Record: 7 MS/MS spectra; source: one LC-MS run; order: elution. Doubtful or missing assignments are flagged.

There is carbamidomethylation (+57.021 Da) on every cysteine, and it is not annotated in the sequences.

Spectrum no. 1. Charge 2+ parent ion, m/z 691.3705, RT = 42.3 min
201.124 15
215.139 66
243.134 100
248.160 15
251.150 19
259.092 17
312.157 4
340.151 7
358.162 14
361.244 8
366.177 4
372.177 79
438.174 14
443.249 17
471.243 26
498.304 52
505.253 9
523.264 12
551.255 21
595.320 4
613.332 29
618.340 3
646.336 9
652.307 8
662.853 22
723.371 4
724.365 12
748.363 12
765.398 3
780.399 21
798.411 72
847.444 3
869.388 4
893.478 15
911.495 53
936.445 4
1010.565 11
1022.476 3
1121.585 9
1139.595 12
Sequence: LEEVIGQN[Deamidated]HITK, firm
Theoretical neutral mass: 1380.7249 Da
Peak identities: a2 215.14, b2 243.13, y2 248.16, internal-HI 251.15, internal-EE 259.09, internal-EEV-H2O 340.15, internal-EEV 358.16, y3 361.24, internal-N[Deamidated]HI 366.18, b3 372.18, internal-GQN[Deamidated]H 438.17, a4 443.25, b4 471.24, y4 498.30, y5-H2O 595.32, y5 613.33, y6-NH3 724.37, y7-H2O 780.40, y7 798.41, y8-H2O 893.48, y8 911.50, y9 1010.57

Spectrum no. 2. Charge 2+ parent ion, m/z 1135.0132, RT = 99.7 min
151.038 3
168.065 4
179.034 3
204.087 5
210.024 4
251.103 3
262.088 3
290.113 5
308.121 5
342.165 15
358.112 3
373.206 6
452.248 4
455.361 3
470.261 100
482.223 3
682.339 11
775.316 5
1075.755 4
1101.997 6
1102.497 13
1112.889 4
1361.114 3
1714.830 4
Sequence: GYSYLYSYDCTLVPDPPEK picked at isotope +2, tentative
Peak identities: internal-YS 251.10, internal-CT 262.09, b3-H2O 290.11, b3 308.12, y3 373.21, y4-H2O 452.25, y4 470.26, y6 682.34

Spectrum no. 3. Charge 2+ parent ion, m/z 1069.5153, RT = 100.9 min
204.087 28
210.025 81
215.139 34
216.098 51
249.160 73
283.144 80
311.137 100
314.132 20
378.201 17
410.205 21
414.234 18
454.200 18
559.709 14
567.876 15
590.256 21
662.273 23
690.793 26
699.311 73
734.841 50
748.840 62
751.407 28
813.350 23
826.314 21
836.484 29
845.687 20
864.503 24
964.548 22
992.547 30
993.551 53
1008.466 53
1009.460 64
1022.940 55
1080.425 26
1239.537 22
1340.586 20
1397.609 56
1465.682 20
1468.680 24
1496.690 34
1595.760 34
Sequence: LSNVNQMEHGETGVVFYLT, good
Theoretical neutral mass: 2137.0150 Da; Termini: one end was not made by the enzyme
Peak identities: y2-H2O 215.14, y3-H2O 378.20, internal-VFY 410.21, b4 414.23, b12-NH3^2 662.27, b13-NH3^2 690.79, b13^2 699.31, b14^2 748.84, b11 1239.54, b12 1340.59, b13 1397.61, a14 1468.68, b14 1496.69, b15 1595.76

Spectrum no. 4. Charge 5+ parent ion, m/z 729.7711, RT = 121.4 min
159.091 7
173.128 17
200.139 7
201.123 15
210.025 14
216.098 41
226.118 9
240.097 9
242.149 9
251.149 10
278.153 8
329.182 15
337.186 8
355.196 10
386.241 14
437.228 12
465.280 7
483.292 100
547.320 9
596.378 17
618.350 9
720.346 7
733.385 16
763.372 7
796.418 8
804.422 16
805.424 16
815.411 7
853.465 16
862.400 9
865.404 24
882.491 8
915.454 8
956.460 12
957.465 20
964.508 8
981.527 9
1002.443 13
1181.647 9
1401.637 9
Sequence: SQLGQDVNDRITESADVASQYAISLQEQLPPAAK picked at isotope +2, tentative or SQLGQDVNDRITESADVASQYAISIQEQLPPAAK picked at isotope +2, tentative
The I/L forms fit the peaks equally well.
Peak identities, assuming the first: y2-H2O 200.14, y2-NH3 201.12, b2 216.10, y5^2 242.15, b3 329.18, internal-PPAA 337.19, y4 386.24, y5 483.29, y6 596.38, b13-NH3^2 720.35, b14-H2O^2 763.37, y8 853.47, b16^2 865.40, y9-NH3 964.51, y9 981.53, y11 1181.65

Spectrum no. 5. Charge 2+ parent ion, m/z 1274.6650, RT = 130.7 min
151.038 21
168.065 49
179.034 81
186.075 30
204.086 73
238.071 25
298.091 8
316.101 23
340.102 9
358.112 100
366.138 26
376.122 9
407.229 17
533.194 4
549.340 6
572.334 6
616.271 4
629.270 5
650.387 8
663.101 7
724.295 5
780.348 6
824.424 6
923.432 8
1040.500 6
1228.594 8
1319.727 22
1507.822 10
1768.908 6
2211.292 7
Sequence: KTDGSYGAFLSTPSSVWLTAFIAK picked at isotope +1, tentative
Peak identities: y5 549.34, y6 650.39, b8 780.35, b10 1040.50, b12 1228.59, y12 1319.73, y14 1507.82

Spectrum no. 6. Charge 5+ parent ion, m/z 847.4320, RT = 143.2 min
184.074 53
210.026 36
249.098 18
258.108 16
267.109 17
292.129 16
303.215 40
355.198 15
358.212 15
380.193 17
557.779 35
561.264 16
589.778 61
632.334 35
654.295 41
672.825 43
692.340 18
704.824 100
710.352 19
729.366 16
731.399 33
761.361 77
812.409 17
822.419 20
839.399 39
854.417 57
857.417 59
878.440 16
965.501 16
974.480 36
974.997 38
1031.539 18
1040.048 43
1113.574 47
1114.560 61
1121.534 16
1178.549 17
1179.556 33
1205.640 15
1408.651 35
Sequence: EHITQTFPNINDLVKQSIFISVSVLTEGGGEM[Oxidation]VEAEKR picked at isotope +1, fair or EHITQTFPNIN[Deamidated]DLVKQSIFISVSVLTEGGGEM[Oxidation]VEAEKR, speculative or EHITQTFPN[Deamidated]INDLVKQSIFISVSVLTEGGGEM[Oxidation]VEAEKR, speculative
The 1 Da shift has two readings: isotope or deamidation.
Peak identities, assuming the first: b2-H2O 249.10, b2 267.11, y2 303.22, b3 380.19, y11-CH4SO^2 557.78, y10^2 561.26, y11^2 589.78, y5 632.33, y12^2 654.30, y13-CH4SO^2 672.83, b6-H2O 692.34, y13^2 704.82, b6 710.35, y14-CH4SO^2 729.37, y6 731.40, y14^2 761.36, y16-CH4SO^2 822.42, b7-H2O 839.40, y16^2 854.42, b7 857.42, y7 878.44, b17-NH3^2 975.00, b18-NH3^2 1031.54, b18^2 1040.05, b19^2 1113.57, y10 1121.53, y11 1178.55, y11 M+1 1179.56, y13 1408.65

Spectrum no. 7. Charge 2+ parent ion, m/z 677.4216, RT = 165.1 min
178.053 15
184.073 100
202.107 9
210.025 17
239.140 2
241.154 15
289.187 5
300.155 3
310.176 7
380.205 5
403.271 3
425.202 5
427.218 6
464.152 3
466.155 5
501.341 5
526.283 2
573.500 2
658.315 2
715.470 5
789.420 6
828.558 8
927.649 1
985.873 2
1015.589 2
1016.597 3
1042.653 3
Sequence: [Formyl]-VLADVLTIVIAAK, good
Theoretical neutral mass: 1352.8279 Da
Peak identities: b2 241.15, y3 289.19, internal-LAD 300.16, b4 427.22, y5 501.34, b5 526.28, y7 715.47, y8 828.56, y10 1042.65

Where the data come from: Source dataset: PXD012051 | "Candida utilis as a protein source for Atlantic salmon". The sample comes from Salmo salar. Plasma diluted to 40 µg protein, in-solution trypsin digestion, ZipTip C18 cleanup; nanoLC on 50 cm Acclaim PepMap C18 coupled to Q Exactive, DDA top-10 HCD, label-free MS1 quantification with MaxQuant. Sample conditions: material: blood plasma. Cleavage enzyme: trypsin. MS used: Q Exactive.